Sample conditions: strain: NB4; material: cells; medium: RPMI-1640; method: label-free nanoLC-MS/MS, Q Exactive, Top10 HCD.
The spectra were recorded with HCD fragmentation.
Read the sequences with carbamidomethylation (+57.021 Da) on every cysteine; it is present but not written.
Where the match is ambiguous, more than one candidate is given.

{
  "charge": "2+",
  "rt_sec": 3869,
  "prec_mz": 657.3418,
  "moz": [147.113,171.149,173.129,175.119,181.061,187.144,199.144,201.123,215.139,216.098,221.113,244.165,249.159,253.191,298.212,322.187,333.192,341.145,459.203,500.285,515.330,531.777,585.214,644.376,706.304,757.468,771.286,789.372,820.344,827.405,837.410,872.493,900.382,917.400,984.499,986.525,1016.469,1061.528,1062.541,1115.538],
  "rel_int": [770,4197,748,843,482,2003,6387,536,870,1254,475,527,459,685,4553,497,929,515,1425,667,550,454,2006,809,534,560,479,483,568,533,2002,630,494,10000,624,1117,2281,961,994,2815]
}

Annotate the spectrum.
147.11 (y1 +K) | 333.19 (y2 +W) | 706.30 (y5 +EED) | 820.34 (y6 +N) | 917.40 (y7 +P) | 459.20 (y7^2) | 1016.47 (y8 +V) | 1115.54 (y9 +V) | 199.14 (b2 +VV) | 298.21 (b3 +V) | 171.15 (a2) | 341.15 (int(PNE)) | 585.21 (int(PNEED))

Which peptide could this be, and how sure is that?
VVVVPNEEDWK - 99%